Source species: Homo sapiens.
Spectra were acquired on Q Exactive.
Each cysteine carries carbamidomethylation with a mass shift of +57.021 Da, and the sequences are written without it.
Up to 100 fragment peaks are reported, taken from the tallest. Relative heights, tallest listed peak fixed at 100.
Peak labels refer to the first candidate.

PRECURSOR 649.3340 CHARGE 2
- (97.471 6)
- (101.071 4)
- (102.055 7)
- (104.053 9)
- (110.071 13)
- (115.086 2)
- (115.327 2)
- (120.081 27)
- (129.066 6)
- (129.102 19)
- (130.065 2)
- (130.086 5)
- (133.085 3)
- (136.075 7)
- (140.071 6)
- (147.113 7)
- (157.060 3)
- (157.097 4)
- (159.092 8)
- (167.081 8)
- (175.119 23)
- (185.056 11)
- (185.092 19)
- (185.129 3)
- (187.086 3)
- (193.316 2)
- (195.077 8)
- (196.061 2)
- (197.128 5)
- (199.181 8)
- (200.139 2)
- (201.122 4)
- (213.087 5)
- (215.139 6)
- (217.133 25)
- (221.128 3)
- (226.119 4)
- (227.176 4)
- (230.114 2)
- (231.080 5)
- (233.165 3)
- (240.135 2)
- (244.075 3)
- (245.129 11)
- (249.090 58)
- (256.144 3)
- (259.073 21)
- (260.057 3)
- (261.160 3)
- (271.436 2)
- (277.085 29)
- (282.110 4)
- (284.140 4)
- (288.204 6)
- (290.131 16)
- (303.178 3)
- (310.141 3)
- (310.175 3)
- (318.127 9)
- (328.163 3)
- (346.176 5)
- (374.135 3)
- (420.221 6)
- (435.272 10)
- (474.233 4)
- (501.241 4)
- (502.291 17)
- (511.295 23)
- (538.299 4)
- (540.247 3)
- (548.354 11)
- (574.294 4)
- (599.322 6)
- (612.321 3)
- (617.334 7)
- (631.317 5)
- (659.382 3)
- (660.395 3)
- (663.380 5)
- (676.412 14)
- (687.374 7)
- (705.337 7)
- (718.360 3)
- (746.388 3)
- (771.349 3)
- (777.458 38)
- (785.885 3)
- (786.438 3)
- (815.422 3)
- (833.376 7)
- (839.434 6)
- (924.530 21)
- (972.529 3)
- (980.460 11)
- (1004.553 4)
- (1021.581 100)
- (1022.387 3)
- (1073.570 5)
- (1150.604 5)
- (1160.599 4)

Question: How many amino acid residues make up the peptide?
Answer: 10 residues long.

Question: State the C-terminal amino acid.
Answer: The residue is arginine (R).

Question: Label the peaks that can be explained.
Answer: 175.12 (y1 +R); 288.20 (y2 +L); 435.27 (y3 +F); 548.35 (y4 +I); 676.41 (y5 +Q); 777.46 (y6 +T); 924.53 (y7 +F); 1021.58 (y8 +P); 511.30 (y8^2+); 277.09 (b2 +M(ox)E); 374.14 (b3 +P); 659.38 (y5-17); 1004.55 (y8-17); 502.29 (y8-18^2+); 213.09 (b2-64); 259.07 (b2-18); 310.14 (b3-64); 249.09 (a2); 617.33 (p-64^2+); 217.13 (int. PF-28); 230.11 (int. TQ); 233.17 (int. IF-28); 245.13 (int. PF); 261.16 (int. IF); 328.16 (int. PFT-18); 346.18 (int. PFT); 474.23 (int. PFTQ); 101.07 (immonium Q); 102.06 (immonium E); 104.05 (immonium M); 120.08 (immonium F)

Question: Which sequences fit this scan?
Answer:
  M(ox)EPFTQIFLR | 99%

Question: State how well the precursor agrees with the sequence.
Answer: Since the calculated m/z is 649.3341, the error works out to -0.2 ppm.

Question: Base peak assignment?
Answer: Identity of m/z 1021.581: y8 - the last 8 residues (PFTQIFLR), charge 1+.

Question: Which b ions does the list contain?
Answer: b2 and b3.

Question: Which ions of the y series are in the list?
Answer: y1, y2, y3, y4, y5, y6, y7 and y8.